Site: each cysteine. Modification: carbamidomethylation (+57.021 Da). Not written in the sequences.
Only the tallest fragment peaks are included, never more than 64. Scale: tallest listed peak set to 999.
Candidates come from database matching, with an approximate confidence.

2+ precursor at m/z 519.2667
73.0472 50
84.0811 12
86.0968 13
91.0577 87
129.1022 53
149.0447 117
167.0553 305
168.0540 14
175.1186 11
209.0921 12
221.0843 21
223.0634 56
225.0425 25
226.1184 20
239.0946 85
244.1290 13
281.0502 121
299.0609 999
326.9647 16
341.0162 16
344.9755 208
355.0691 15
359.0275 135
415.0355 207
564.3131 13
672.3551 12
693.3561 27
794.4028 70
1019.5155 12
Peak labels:
175.1186  y1
564.3131  y4
693.3561  y5
794.4028  y6
244.1290  b2
226.1184  b2-H2O
84.0811  immonium K-NH3
86.0968  immonium L/I
Possible identities: {"DKTEEFLR": 0.90}
Formula: C45H72N12O16 | Monoisotopic mass: 1036.5189 Da | Precursor mass error: -0.1 ppm | Bonds covered: 4 of 7 | Observed mass: 1036.519 Da | Stretches of unproven order: D1-K2, E5-L7

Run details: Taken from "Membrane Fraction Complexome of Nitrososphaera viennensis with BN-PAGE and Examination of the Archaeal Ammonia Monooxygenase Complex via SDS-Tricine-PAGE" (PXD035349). Origin (species): Nitrososphaera viennensis EN76. Sample conditions: strain: EN76; material: membrane fraction; medium: freshwater medium with ammonium chloride and pyruvate; setting: continuous bioreactor culture; extract: n-dodecyl-beta-D-maltoside solubilised membrane proteins, gel bands. Cleaved with trypsin. The measurements were made on Q Exactive HF. Peaks come from MaxQuant's processed lists, in which most multiply charged fragments are given as 1+.